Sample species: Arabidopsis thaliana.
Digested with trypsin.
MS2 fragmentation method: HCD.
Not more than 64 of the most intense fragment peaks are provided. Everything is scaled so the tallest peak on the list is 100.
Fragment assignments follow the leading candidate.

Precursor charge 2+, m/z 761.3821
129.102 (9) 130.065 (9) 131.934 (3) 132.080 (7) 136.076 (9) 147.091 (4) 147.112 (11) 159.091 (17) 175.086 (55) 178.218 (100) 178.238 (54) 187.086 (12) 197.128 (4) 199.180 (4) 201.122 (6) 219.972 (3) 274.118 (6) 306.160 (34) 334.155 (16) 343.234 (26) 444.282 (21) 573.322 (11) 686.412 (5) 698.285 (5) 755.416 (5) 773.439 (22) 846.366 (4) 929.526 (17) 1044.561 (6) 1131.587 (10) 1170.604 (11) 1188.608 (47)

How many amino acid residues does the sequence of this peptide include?
Residue count: 14.

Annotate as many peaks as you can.
y1-H2O = 129.102, y1 = 147.112, immonium W = 159.091, PV internal = 197.128, SL internal = 201.122, a2 = 306.160, b2 = 334.155, y3 = 343.234, y4 = 444.282, y5 = 573.322, y6 = 686.412, y7 = 773.439, y9 = 929.526, y10 = 1044.561, y11 = 1131.587, y12-H2O = 1170.604, y12 = 1188.608

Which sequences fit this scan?
#1 FWGSDGVSLETPVK (0.99)

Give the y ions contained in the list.
y1, y3, y4, y5, y6, y7, y9, y10, y11 and y12.

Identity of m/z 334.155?
Peak m/z 334.155 -> b2: the first 2 residues (FW), charge 1+.